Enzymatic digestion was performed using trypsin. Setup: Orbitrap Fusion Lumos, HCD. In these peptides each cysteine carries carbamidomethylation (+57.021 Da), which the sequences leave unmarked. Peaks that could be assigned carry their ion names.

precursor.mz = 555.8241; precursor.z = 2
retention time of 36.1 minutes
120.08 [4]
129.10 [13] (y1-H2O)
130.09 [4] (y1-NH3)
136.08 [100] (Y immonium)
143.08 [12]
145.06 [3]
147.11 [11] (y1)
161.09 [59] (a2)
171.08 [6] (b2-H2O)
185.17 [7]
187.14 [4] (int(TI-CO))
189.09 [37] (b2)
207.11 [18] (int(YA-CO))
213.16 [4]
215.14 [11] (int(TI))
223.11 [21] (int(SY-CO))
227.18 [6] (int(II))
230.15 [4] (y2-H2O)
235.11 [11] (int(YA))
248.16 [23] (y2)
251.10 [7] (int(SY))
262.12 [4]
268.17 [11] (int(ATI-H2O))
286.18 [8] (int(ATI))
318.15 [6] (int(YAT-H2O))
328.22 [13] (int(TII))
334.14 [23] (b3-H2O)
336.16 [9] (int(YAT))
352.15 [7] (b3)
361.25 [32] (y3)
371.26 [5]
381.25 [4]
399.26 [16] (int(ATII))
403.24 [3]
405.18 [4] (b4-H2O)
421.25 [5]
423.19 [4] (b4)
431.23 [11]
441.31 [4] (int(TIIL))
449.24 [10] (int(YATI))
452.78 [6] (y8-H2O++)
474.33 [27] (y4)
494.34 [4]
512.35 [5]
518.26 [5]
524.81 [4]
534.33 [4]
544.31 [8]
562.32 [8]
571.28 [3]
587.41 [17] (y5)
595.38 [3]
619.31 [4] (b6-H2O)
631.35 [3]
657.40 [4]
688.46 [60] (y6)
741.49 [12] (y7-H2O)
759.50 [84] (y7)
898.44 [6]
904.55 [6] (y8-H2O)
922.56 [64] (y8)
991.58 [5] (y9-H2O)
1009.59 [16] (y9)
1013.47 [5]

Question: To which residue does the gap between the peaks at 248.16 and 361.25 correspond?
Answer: Spacing 113.09 -> leucine or isoleucine (L/I), residue mass 113.08.

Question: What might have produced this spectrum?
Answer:
#1 TSYATIILTK: 0.99

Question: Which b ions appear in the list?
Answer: b2, b3 and b4.

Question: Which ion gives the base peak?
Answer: Identity of m/z 136.08: Y immonium - the immonium ion of tyrosine.

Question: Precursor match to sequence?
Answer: We calculate m/z 555.8239, so the error is +0.4 ppm.